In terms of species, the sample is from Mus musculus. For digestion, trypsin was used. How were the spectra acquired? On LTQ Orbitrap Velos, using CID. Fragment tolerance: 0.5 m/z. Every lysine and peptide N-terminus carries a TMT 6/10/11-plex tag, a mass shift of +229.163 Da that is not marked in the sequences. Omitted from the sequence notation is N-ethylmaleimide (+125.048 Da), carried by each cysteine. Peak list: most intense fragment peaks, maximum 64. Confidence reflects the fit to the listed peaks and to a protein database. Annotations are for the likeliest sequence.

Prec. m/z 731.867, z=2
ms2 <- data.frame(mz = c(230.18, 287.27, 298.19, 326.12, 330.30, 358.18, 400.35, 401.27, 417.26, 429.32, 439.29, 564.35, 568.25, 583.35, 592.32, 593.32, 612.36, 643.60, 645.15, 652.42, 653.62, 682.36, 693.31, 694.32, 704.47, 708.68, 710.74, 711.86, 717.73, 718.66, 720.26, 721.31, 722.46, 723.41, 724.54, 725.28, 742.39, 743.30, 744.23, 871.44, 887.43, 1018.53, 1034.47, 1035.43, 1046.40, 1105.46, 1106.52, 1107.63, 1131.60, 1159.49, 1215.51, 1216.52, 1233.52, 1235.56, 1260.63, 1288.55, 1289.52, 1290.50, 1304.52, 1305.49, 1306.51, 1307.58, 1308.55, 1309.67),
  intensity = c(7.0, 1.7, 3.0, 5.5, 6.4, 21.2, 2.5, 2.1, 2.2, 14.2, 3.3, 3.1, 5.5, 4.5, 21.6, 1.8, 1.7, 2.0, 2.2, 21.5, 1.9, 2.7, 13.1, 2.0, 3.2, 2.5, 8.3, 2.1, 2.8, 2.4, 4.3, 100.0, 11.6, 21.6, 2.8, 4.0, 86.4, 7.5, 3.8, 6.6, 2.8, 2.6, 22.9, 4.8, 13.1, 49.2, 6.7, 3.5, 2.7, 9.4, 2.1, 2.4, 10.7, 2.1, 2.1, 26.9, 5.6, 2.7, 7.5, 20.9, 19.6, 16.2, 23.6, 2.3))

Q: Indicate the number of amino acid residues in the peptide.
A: 9 amino acid residues.

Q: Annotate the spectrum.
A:
417.26 y3
742.39 y5
871.44 y6
1034.47 y7
1105.46 y8
358.18 b1
429.32 b2
592.32 b3
721.31 b4
1046.40 b6
1159.49 b7
1288.55 b8
725.28 y5-NH3
330.30 a1
564.35 a3
693.31 a4
1018.53 a6
1131.60 a7
1260.63 a8
593.32 b3+i
722.46 b4+i
743.30 y5+i
1035.43 y7+i
1106.52 y8+i
1289.52 b8+i

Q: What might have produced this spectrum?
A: QAYEPCLER (99%)

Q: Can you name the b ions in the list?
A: b1, b2, b3, b4, b6, b7 and b8.

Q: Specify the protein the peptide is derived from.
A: Unconventional myosin-Ib (Myo1b, P46735), residues 636 to 644.

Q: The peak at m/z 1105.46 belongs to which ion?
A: Identity of m/z 1105.46: y8 - the last 8 residues (AYEPCLER), charge 1+.

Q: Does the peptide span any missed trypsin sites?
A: Count: 0.